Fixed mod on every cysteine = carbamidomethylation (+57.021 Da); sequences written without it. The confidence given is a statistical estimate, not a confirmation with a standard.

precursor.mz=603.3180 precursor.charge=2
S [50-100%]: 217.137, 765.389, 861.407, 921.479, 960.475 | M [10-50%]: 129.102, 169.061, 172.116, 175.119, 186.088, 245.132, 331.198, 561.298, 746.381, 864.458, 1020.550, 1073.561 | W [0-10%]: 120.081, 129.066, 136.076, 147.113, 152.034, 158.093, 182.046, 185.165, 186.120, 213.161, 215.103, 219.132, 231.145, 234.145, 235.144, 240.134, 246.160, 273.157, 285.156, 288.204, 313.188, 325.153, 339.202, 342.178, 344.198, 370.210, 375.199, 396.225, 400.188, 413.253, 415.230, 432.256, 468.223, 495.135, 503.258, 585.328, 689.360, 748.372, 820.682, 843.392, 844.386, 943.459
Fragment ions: y1 +R (175.119); y2 +A (246.160); y3 +E (375.199); y4 +Q (503.258); y6 +YV (765.389); y7 +V (864.458); y8 +G (921.479); y9 +V (1020.550); b2 +GQ (186.088); b3 +V (285.156); b4 +G (342.178); b9 (960.475); b2-NH3 (169.061); b4-NH3 (325.153); b9-NH3 (943.459); a2 (158.093); imm. Y (136.076)
Candidate: GQVGVYVQEAR - 99%
Modifications: none
Calculated mass: 1204.6200 Da
Precursor error: +1.2 ppm
Explained intensity: 50%
Cleavages seen: 8 of 10
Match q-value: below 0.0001
Source protein: phosphatidate phosphatase (LOC113496963, A0A7E5VVL8)
Residues: 510-520
Organism: Trichoplusia ni
Order not fixed by the main ion series: G1-Q2, Y6-V7

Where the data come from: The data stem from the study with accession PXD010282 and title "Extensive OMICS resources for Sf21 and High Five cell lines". Organisms in this study: Spodoptera frugiperda and Trichoplusia ni. Enzyme: trypsin. Fragments with a clear isotope pattern were recalculated as singly charged ions.